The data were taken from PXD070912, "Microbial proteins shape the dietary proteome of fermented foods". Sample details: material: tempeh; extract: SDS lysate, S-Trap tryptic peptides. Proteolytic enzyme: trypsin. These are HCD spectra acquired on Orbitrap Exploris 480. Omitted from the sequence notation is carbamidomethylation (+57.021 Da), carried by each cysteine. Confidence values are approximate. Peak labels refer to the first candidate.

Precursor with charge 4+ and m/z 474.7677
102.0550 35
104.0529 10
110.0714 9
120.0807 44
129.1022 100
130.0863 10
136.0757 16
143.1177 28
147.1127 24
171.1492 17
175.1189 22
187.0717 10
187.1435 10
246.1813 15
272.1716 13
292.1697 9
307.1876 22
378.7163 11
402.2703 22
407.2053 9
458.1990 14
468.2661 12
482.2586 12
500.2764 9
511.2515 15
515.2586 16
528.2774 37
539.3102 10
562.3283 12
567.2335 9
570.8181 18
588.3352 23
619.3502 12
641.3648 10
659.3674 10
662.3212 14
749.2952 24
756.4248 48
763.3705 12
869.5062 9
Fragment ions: 102.0550 -> imm. E, 129.1022 -> y1-H2O, 130.0863 -> y1-NH3, 143.1177 -> a2, 147.1127 -> y1, 246.1813 -> y2, 378.7163 -> y8++, 402.2703 -> y4, 511.2515 -> b5-NH3, 528.2774 -> b5, 570.8181 -> b10++, 588.3352 -> y6, 641.3648 -> b6, 659.3674 -> y7, 756.4248 -> y8, 869.5062 -> y9
Top hit: GLKDNIEEKLPAGEGVVK [99%]
PTMs: none
Calculated mass: 1895.0364 Da
Precursor error: +2.8 ppm
Backbone bonds with an ion: 9 of 17
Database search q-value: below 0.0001
Precursor neutral mass: 1895.042 Da